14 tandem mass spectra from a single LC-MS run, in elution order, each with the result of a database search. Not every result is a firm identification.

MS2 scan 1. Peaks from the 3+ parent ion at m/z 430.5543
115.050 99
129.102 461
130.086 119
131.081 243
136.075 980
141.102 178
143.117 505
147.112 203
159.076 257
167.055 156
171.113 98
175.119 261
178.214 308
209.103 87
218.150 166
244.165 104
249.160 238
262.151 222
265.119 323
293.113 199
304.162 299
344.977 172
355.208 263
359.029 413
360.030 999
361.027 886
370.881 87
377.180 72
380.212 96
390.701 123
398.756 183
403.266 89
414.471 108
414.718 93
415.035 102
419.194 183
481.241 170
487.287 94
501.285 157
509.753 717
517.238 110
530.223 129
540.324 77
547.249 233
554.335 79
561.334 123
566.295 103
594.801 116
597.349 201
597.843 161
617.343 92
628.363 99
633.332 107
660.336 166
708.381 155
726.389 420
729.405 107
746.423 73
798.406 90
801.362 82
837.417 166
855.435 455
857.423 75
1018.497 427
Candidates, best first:
1. TGIYEEK(gg)HAK (99%)
Mass error: -0.1 ppm; Neutral mass: 1288.641 Da; Stretches of unproven order: none
Peak labels:
115.050 99 ?
129.102 461 y1-18
130.086 119 y1-17
131.081 243 a2
136.075 980 imm(Y)
141.102 178 ?
143.117 505 ?
147.112 203 y1
159.076 257 b2
167.055 156 ?
171.113 98 ?
175.119 261 ?
178.214 308 ?
209.103 87 ?
218.150 166 y2
244.165 104 a3
249.160 238 ?
262.151 222 ?
265.119 323 ?
293.113 199 ?
304.162 299 ?
344.977 172 ?
355.208 263 y3
359.029 413 ?
360.030 999 ?
361.027 886 ?
370.881 87 ?
377.180 72 ?
380.212 96 ?
390.701 123 ?
398.756 183 ?
403.266 89 ?
414.471 108 ?
414.718 93 ?
415.035 102 ?
419.194 183 ?
481.241 170 ?
487.287 94 ?
501.285 157 ?
509.753 717 y7^2
517.238 110 ?
530.223 129 ?
540.324 77 ?
547.249 233 ?
554.335 79 ?
561.334 123 ?
566.295 103 y8^2
594.801 116 y9^2
597.349 201 y4
597.843 161 ?
617.343 92 ?
628.363 99 ?
633.332 107 ?
660.336 166 ?
708.381 155 y5-18
726.389 420 y5
729.405 107 ?
746.423 73 ?
798.406 90 ?
801.362 82 ?
837.417 166 y6-18
855.435 455 y6
857.423 75 ?
1018.497 427 y7

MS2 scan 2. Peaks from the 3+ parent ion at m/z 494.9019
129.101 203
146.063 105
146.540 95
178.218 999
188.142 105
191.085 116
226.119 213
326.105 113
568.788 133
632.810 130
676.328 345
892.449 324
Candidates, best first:
1. MSEDKPQDYK(gg)K (85%)
Mass error: +1.2 ppm; Neutral mass: 1481.684 Da; Stretches of unproven order: E3-K5, P6-K11
Peak labels:
129.101 203 y1-18
146.063 105 ?
146.540 95 ?
178.218 999 ?
188.142 105 ?
191.085 116 a2
226.119 213 ?
326.105 113 ?
568.788 133 ?
632.810 130 y9^2
676.328 345 y10^2
892.449 324 y6

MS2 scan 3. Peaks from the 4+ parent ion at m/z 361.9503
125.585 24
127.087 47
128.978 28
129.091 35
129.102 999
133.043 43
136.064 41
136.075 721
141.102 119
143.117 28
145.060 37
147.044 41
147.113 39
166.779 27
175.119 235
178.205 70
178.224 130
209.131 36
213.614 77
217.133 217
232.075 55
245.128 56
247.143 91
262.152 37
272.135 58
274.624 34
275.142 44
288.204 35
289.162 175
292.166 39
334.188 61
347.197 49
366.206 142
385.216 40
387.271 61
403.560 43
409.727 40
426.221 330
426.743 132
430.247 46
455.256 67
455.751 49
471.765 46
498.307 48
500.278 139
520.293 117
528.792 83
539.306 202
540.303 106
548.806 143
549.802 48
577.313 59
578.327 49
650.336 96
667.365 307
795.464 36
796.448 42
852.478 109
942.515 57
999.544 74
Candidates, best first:
1. YKPFK(gg)QLHNR (98%)
Mass error: -1.0 ppm; Neutral mass: 1443.772 Da; Stretches of unproven order: Y1-K2
Peak labels:
125.585 24 ?
127.087 47 ?
128.978 28 ?
129.091 35 ?
129.102 999 ?
133.043 43 ?
136.064 41 ?
136.075 721 imm(Y)
141.102 119 ?
143.117 28 ?
145.060 37 ?
147.044 41 ?
147.113 39 ?
166.779 27 ?
175.119 235 y1
178.205 70 ?
178.224 130 ?
209.131 36 ?
213.614 77 y3^2
217.133 217 PF-28 internal
232.075 55 ?
245.128 56 PF internal
247.143 91 ?
262.152 37 ?
272.135 58 y2-17
274.624 34 ?
275.142 44 b2-17
288.204 35 ?
289.162 175 y2
292.166 39 b2
334.188 61 y5^2
347.197 49 ?
366.206 142 ?
385.216 40 y8^3
387.271 61 ?
403.560 43 ?
409.727 40 ?
426.221 330 y3
426.743 132 ?
430.247 46 ?
455.256 67 y6^2
455.751 49 ?
471.765 46 ?
498.307 48 ?
500.278 139 ?
520.293 117 ?
528.792 83 y7^2
539.306 202 y4
540.303 106 ?
548.806 143 ?
549.802 48 ?
577.313 59 y8^2
578.327 49 ?
650.336 96 y5-17
667.365 307 y5
795.464 36 ?
796.448 42 ?
852.478 109 ?
942.515 57 ?
999.544 74 ?

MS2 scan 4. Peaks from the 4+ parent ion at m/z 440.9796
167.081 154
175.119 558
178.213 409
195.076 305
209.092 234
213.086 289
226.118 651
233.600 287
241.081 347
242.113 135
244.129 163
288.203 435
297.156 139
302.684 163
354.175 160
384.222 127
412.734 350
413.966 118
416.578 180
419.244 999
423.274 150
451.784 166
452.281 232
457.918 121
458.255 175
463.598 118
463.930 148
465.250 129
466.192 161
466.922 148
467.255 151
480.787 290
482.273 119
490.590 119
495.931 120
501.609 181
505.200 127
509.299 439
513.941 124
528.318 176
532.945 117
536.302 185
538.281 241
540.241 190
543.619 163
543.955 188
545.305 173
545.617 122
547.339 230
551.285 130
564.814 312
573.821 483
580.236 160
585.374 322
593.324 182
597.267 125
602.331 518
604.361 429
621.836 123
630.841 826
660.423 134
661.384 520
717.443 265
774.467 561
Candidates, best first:
1. EENKGGEDKLK(gg)MIR (60%)
2. EENKGGEDK(gg)LKMIR (40%)
The site of the modification is ambiguous.
Neutral mass: 1759.889 Da
Peak labels (top candidate):
167.081 154 ?
175.119 558 y1
178.213 409 ?
195.076 305 ?
209.092 234 ?
213.086 289 ?
226.118 651 ?
233.600 287 ?
241.081 347 b2-18
242.113 135 b4-18^2
244.129 163 DK internal
288.203 435 y2
297.156 139 ?
302.684 163 ?
354.175 160 ?
384.222 127 ?
412.734 350 ?
413.966 118 ?
416.578 180 ?
419.244 999 y3
423.274 150 ?
451.784 166 y6^2
452.281 232 ?
457.918 121 ?
458.255 175 ?
463.598 118 y11^3
463.930 148 y11^3 M+1
465.250 129 ?
466.192 161 ?
466.922 148 ?
467.255 151 ?
480.787 290 ?
482.273 119 ?
490.590 119 ?
495.931 120 ?
501.609 181 y12^3
505.200 127 ?
509.299 439 y7^2
513.941 124 ?
528.318 176 ?
532.945 117 ?
536.302 185 ?
538.281 241 ?
540.241 190 b5-18
543.619 163 ?
543.955 188 ?
545.305 173 ?
545.617 122 ?
547.339 230 ?
551.285 130 ?
564.814 312 y8-18^2
573.821 483 y8^2
580.236 160 ?
585.374 322 ?
593.324 182 y9-18^2
597.267 125 b6-18
602.331 518 y9^2
604.361 429 ?
621.836 123 y10-18^2
630.841 826 y10^2
660.423 134 ?
661.384 520 y4
717.443 265 ?
774.467 561 y5

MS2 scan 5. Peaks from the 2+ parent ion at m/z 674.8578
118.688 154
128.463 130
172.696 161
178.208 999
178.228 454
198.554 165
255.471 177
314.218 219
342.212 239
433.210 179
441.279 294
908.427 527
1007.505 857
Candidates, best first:
1. K(gg)VVGC(cam)SC(cam)VVVK (60%)
Neutral mass: 1347.701 Da
Peak labels:
118.688 154 ?
128.463 130 ?
172.696 161 ?
178.208 999 ?
178.228 454 ?
198.554 165 ?
255.471 177 ?
314.218 219 a2
342.212 239 b2
433.210 179 ?
441.279 294 b3
908.427 527 y8
1007.505 857 y9

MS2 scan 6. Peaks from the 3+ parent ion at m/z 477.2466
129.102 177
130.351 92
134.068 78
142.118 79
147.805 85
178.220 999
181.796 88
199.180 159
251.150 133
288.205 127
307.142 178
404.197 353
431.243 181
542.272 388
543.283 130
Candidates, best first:
1. HLYQIEK(gg)PC(cam)K (90%)
Mass error: -0.3 ppm; Neutral mass: 1428.718 Da; Stretches of unproven order: H1-L2, Y3-Q4, I5-K7, C9-K10
Peak labels:
129.102 177 y1-18
130.351 92 ?
134.068 78 ?
142.118 79 ?
147.805 85 ?
178.220 999 ?
181.796 88 ?
199.180 159 ?
251.150 133 b2
288.205 127 ?
307.142 178 y2
404.197 353 y3
431.243 181 ?
542.272 388 b4
543.283 130 ?

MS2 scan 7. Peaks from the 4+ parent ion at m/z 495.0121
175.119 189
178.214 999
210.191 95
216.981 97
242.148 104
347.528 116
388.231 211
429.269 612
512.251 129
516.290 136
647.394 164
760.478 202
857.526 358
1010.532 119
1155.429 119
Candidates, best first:
1. LQVK(gg)QNQHEELQNVR (90%)
Mass error: +0.3 ppm; Neutral mass: 1976.019 Da; Stretches of unproven order: L1-Q2, V3-L11, N13-V14
Peak labels:
175.119 189 y1
178.214 999 ?
210.191 95 ?
216.981 97 ?
242.148 104 b2
347.528 116 ?
388.231 211 y3
429.269 612 ?
512.251 129 ?
516.290 136 y4
647.394 164 ?
760.478 202 ?
857.526 358 ?
1010.532 119 ?
1155.429 119 ?

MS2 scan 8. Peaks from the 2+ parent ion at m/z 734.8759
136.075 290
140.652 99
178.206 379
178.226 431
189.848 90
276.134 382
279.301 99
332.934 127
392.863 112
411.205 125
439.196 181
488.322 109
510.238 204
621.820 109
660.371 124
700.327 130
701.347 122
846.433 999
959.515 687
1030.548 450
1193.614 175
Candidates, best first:
1. AGFYALGEGDK(gg)VK (95%)
2. AGFYALGEGDKVK(gg) (5%)
The site of the modification is ambiguous.
Mass error: +1.0 ppm; Neutral mass: 1467.737 Da; Stretches of unproven order: A1-F3, G7-E8, G9-D10, K11-K13
Peak labels (top candidate):
136.075 290 imm(Y)
140.652 99 ?
178.206 379 ?
178.226 431 ?
189.848 90 ?
276.134 382 b3
279.301 99 ?
332.934 127 ?
392.863 112 ?
411.205 125 a4
439.196 181 b4
488.322 109 y3
510.238 204 b5
621.820 109 ?
660.371 124 y5
700.327 130 ?
701.347 122 ?
846.433 999 y7
959.515 687 y8
1030.548 450 y9
1193.614 175 y10

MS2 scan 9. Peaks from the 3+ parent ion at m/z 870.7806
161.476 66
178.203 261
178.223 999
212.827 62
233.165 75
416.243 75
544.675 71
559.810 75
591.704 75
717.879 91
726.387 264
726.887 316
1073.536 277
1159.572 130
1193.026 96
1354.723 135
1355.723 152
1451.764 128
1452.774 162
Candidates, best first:
1. FLQK(gg)SPEQSPPAINANTLQQER (60%)
Neutral mass: 2609.320 Da
Peak labels:
161.476 66 ?
178.203 261 ?
178.223 999 ?
212.827 62 ?
233.165 75 a2
416.243 75 ?
544.675 71 ?
559.810 75 ?
591.704 75 ?
717.879 91 y13-17^2
726.387 264 y13^2
726.887 316 y13^2 M+1
1073.536 277 y9
1159.572 130 b9
1193.026 96 ?
1354.723 135 y12
1355.723 152 y12 M+1
1451.764 128 y13
1452.774 162 y13 M+1

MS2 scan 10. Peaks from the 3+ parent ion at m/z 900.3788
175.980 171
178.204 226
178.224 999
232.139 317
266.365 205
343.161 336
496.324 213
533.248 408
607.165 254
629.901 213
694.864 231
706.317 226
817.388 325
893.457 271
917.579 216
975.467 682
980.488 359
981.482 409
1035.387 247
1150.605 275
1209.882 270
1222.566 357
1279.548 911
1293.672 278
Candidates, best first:
1. DC(cam)DSEWK(gg)GSQIGSC(cam)GTGVQWDGR (90%)
Mass error: +0.3 ppm; Neutral mass: 2698.115 Da; Stretches of unproven order: D1-E5, W6-K7, G8-I11, G12-C14, G15-T16, G17-Q19, W20-D21, G22-R23
Peak labels:
175.980 171 ?
178.204 226 ?
178.224 999 ?
232.139 317 y2
266.365 205 ?
343.161 336 ?
496.324 213 ?
533.248 408 y4
607.165 254 b5
629.901 213 ?
694.864 231 ?
706.317 226 ?
817.388 325 y7
893.457 271 ?
917.579 216 ?
975.467 682 y9
980.488 359 ?
981.482 409 ?
1035.387 247 b7
1150.605 275 ?
1209.882 270 ?
1222.566 357 ?
1279.548 911 y12
1293.672 278 ?

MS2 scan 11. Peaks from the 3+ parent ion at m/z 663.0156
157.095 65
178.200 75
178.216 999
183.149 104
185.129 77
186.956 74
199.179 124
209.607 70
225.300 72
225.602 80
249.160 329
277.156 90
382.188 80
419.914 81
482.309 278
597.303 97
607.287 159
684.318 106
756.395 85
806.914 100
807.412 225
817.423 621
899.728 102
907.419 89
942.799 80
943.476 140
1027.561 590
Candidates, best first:
1. YISPDAAK(gg)PIPITEAMR (90%)
Mass error: +0.3 ppm; Neutral mass: 1986.025 Da; Stretches of unproven order: Y1-I2, S3-K8, P9-I10, P11-I12, T13-R17
Peak labels:
157.095 65 ?
178.200 75 ?
178.216 999 ?
183.149 104 ?
185.129 77 ?
186.956 74 ?
199.179 124 ?
209.607 70 ?
225.300 72 ?
225.602 80 ?
249.160 329 a2
277.156 90 b2
382.188 80 ?
419.914 81 ?
482.309 278 ?
597.303 97 PDAAK(gg) internal
607.287 159 y5
684.318 106 ?
756.395 85 ?
806.914 100 ?
807.412 225 ?
817.423 621 y7
899.728 102 ?
907.419 89 ?
942.799 80 ?
943.476 140 ?
1027.561 590 y9

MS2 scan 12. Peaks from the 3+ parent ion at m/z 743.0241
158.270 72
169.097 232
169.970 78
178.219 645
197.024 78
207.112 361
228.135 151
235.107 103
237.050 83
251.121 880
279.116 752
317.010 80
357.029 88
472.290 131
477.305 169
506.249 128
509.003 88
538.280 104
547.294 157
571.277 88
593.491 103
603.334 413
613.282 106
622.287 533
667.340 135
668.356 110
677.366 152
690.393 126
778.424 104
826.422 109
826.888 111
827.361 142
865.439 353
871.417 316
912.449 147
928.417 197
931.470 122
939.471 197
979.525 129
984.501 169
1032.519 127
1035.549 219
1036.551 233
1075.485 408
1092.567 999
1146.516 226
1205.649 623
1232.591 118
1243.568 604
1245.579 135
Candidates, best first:
1. EK(gg)AIEEGIPAFTC(cam)EEYVK (90%)
Mass error: -0.4 ppm; Neutral mass: 2226.050 Da; Stretches of unproven order: E1-G7, C13-K18
Peak labels:
158.270 72 ?
169.097 232 ?
169.970 78 ?
178.219 645 ?
197.024 78 ?
207.112 361 ?
228.135 151 ?
235.107 103 ?
237.050 83 ?
251.121 880 ?
279.116 752 ?
317.010 80 ?
357.029 88 ?
472.290 131 ?
477.305 169 ?
506.249 128 ?
509.003 88 ?
538.280 104 ?
547.294 157 ?
571.277 88 ?
593.491 103 ?
603.334 413 ?
613.282 106 y10-18^2
622.287 533 y10^2
667.340 135 ?
668.356 110 ?
677.366 152 ?
690.393 126 ?
778.424 104 ?
826.422 109 ?
826.888 111 ?
827.361 142 y6
865.439 353 ?
871.417 316 b7
912.449 147 ?
928.417 197 y7
931.470 122 ?
939.471 197 ?
979.525 129 ?
984.501 169 b8
1032.519 127 ?
1035.549 219 ?
1036.551 233 ?
1075.485 408 y8
1092.567 999 ?
1146.516 226 y9
1205.649 623 ?
1232.591 118 ?
1243.568 604 y10
1245.579 135 ?

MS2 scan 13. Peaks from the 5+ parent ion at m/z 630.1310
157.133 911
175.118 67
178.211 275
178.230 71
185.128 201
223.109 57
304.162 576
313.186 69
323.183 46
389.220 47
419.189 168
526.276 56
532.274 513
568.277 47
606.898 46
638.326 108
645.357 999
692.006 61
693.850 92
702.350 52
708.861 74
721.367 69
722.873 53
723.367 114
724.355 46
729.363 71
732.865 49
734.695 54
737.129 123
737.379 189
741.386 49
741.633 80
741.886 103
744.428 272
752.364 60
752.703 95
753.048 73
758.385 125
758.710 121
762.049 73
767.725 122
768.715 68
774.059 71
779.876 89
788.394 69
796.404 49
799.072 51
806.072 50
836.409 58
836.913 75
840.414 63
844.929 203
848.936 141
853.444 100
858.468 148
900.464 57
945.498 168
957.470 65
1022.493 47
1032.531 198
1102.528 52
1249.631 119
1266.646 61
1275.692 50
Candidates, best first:
1. AIQFLHQDSPSLIHGDIK(gg)SSNVLLDER (90%)
Mass error: +0.9 ppm; Neutral mass: 3145.619 Da; Stretches of unproven order: A1-I2, F4-I13, H14-K18
Peak labels:
157.133 911 a2
175.118 67 y1
178.211 275 ?
178.230 71 ?
185.128 201 b2
223.109 57 ?
304.162 576 y2
313.186 69 b3
323.183 46 y5^2
389.220 47 IQF internal
419.189 168 y3
526.276 56 QFLH internal
532.274 513 y4
568.277 47 ?
606.898 46 ?
638.326 108 ?
645.357 999 y5
692.006 61 ?
693.850 92 ?
702.350 52 ?
708.861 74 ?
721.367 69 ?
722.873 53 ?
723.367 114 ?
724.355 46 ?
729.363 71 ?
732.865 49 ?
734.695 54 ?
737.129 123 ?
737.379 189 ?
741.386 49 ?
741.633 80 ?
741.886 103 ?
744.428 272 y6
752.364 60 ?
752.703 95 ?
753.048 73 ?
758.385 125 ?
758.710 121 ?
762.049 73 ?
767.725 122 ?
768.715 68 ?
774.059 71 ?
779.876 89 ?
788.394 69 ?
796.404 49 ?
799.072 51 ?
806.072 50 ?
836.409 58 ?
836.913 75 ?
840.414 63 y14-17^2
844.929 203 ?
848.936 141 y14^2
853.444 100 ?
858.468 148 y7
900.464 57 ?
945.498 168 y8
957.470 65 ?
1022.493 47 b9-18
1032.531 198 y9
1102.528 52 ?
1249.631 119 ?
1266.646 61 ?
1275.692 50 ?

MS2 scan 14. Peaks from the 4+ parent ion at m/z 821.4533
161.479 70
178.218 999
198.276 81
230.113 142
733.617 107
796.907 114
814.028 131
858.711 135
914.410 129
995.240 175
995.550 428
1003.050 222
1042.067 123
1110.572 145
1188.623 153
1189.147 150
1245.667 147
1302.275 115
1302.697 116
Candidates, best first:
1. TQAPPSVILGVTNPFFAK(gg)TLQHWPHIIR (60%)
Neutral mass: 3281.784 Da
Peak labels:
161.479 70 ?
178.218 999 ?
198.276 81 ?
230.113 142 b2
733.617 107 ?
796.907 114 ?
814.028 131 ?
858.711 135 ?
914.410 129 ?
995.240 175 ?
995.550 428 ?
1003.050 222 y15^2
1042.067 123 ?
1110.572 145 ?
1188.623 153 y19^2
1189.147 150 ?
1245.667 147 ?
1302.275 115 ?
1302.697 116 ?

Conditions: The sample material stems from Homo sapiens. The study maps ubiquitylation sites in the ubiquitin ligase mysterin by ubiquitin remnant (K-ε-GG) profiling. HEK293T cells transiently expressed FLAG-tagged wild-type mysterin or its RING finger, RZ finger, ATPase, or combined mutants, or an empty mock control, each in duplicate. Proteins were proteolysed with trypsin. Fragmentation was carried out by HCD, with Orbitrap Fusion Lumos as the instrument.